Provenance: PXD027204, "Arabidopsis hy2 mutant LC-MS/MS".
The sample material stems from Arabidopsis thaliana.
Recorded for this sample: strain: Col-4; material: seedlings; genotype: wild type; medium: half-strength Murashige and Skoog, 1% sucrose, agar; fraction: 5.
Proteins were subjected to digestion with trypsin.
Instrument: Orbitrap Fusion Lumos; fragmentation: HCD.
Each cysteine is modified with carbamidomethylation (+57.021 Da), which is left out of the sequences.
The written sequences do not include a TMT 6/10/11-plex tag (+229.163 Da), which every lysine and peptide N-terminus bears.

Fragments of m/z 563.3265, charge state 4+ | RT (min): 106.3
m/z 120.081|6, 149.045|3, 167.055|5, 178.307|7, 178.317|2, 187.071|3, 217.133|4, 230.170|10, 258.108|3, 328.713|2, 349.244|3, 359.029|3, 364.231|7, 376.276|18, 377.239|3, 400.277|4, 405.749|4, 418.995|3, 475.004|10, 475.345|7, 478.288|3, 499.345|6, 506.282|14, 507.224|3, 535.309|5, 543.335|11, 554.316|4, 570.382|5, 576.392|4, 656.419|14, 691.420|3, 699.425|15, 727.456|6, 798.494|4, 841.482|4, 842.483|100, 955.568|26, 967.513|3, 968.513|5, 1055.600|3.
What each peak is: y1 (376.276); b5 (699.425); intact tag (230.170); y2 (475.345); F immonium (120.081); b3 (499.345); b4 (570.382); b6 (798.494); y3 (576.392); b2 (400.277); y4 (691.420); b8 (1055.600); int(PFFD) (507.224)
Top candidate: LGVAEVQELPFFDTVK (99%)
Formula: C100[13C]8H170N20[15N]2O29 | Calculated mass: 2249.2713 Da | Mass error: +2.5 ppm | Backbone bonds with an ion: 10 of 15 | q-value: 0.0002 | Stretches of unproven order: L1-G2, Q7-E8, L9-F12